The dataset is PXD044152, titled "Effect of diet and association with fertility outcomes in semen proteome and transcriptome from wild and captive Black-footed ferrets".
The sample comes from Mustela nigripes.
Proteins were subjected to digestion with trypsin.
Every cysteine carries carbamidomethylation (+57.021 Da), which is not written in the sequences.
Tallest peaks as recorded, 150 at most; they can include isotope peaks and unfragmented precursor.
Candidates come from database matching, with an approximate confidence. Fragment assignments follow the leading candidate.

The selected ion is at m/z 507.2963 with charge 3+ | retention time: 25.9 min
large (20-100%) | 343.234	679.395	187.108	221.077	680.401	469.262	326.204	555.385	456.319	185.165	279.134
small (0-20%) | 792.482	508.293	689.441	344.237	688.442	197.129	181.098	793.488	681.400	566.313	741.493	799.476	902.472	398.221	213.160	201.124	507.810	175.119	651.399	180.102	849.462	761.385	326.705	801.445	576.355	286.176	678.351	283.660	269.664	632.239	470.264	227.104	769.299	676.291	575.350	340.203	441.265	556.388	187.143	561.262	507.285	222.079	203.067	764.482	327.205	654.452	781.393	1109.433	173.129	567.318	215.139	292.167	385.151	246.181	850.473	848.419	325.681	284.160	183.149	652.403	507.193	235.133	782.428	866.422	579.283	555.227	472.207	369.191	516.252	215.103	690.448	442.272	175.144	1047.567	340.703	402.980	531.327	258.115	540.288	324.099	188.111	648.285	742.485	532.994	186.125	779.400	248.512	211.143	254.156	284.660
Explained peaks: y2 +VK at 246.181 | y3 +P at 343.234 | y4 +I at 456.319 | y5 +V at 555.385 | y6 +V at 654.452 | y7 +S at 741.493 | b5 at 579.283 | b6 +V at 678.351 | b7 +T at 779.400 | b8 +S at 866.422 | y3-NH3 at 326.204 | b5-H2O at 561.262 | b7-H2O at 761.385 | b8-H2O at 848.419 | int(SVV) at 286.176 | y3-NH3 isotope at 327.205 | y3 isotope at 344.237 | y5 isotope at 556.388
Peptide call: SAYKEVTSVVIPVK (99%)
Modifications: none
Formula: C70H118N16O21
Backbone bonds with an ion: 8 of 13
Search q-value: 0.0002
Order not shown by the fragments: S1-E5, V13-K14